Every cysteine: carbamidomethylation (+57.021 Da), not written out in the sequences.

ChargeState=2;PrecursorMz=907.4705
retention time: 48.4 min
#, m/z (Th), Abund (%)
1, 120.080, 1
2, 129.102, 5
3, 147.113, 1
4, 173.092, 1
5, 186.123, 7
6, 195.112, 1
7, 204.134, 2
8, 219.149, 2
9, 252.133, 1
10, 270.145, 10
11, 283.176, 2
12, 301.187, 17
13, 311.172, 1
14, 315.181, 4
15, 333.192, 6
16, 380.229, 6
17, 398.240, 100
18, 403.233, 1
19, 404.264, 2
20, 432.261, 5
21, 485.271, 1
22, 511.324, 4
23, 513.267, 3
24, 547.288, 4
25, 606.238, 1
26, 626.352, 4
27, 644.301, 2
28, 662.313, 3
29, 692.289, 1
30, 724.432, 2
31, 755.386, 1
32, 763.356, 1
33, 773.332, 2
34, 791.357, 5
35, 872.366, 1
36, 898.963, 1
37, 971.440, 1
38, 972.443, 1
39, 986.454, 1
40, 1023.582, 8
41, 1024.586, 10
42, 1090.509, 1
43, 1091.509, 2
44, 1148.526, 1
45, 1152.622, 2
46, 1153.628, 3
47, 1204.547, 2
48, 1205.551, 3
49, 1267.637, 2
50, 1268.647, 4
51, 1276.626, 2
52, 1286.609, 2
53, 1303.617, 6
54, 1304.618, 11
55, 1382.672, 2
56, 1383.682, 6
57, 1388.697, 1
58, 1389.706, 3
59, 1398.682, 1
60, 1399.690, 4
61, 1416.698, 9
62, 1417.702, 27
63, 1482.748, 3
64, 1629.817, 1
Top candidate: GKFVDDEPTTGGVIPPGK
Confidence: 99%
Modified residues: none | Elemental formula: C81H128N20O27 | Monoisotopic mass: 1812.9258 Da | Error: +0.4 ppm | Cleavages seen: 13 of 17 | Source protein: Photosystem II 22 kDa protein, chloroplastic (KIW84_052636, A0A0N7BU01) | Residues: 161-178 | Species: Pisum sativum | Observed mass: 1812.926 Da | Order not fixed by the main ion series: G1-K2, P8-T10
Peak assignments: y1 147.113, y2 204.134, y3 301.187, y4 398.240, y5 511.324, y8 724.432, y11 1023.582, y12 1152.622, y14 1382.672, b2 186.123, b3 333.192, b4 432.261, b5 547.288, b6 662.313, b7 791.357, b10 1090.509, b12 1204.547, b13 1303.617, b14 1416.698, y1-H2O 129.102, y3-H2O 283.176, y4-H2O 380.229, b3-H2O 315.181, b6-H2O 644.301, b9-H2O 971.440, b14-H2O 1398.682, a4 404.264, a14 1388.697, p-NH3++ 898.963, int. PP 195.112, int. PPG 252.133, int. PTTGGV 513.267, imm(F) 120.080, b9-H2O isotope 972.443, y11 isotope 1024.586, b10 isotope 1091.509

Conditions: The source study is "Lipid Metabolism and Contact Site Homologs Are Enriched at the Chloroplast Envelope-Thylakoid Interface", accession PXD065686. Organism: Lathyrus oleraceus. Conditions of this sample: material: chloroplast membrane fraction; extract: sucrose gradient membrane fraction, in-gel tryptic digest. Proteolysis was carried out with trypsin. Run on Orbitrap Eclipse.